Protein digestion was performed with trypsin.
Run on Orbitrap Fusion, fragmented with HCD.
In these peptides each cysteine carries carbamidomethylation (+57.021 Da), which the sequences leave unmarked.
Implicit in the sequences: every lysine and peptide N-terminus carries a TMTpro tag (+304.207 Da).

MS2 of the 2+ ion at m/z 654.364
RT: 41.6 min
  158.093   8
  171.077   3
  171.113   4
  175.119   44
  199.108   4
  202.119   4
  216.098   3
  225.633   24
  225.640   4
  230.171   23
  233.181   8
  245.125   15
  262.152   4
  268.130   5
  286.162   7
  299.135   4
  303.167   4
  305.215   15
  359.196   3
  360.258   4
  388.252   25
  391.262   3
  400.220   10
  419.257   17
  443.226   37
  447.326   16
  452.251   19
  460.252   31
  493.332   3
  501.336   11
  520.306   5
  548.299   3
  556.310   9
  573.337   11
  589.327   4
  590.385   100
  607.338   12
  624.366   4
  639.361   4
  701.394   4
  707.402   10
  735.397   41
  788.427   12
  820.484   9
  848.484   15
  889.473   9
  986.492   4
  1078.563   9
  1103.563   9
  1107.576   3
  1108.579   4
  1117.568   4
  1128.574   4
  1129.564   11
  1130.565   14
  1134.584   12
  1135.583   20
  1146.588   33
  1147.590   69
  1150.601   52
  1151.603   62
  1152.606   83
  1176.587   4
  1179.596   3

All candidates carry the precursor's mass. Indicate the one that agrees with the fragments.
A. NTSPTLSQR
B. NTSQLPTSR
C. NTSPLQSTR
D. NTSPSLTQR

B, sequence NTSQLPTSR. Matched b and y ions: 7 for A, 12 for B, 7 for C and 7 for D.

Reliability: 0.99
Peak annotations: y1-NH3 (158.093), y1 (175.119), y2-NH3 (245.125), y2 (262.152), intact tag (305.215), a1 (391.262), b1 (419.257), y4-NH3 (443.226), y4 (460.252), b2 (520.306), y5-NH3 (556.310), y5 (573.337), b3-H2O (589.327), b3 (607.338), y6 (701.394), a4 (707.402), b4 (735.397), y7 (788.427), a5 (820.484), b5 (848.484), y8 (889.473)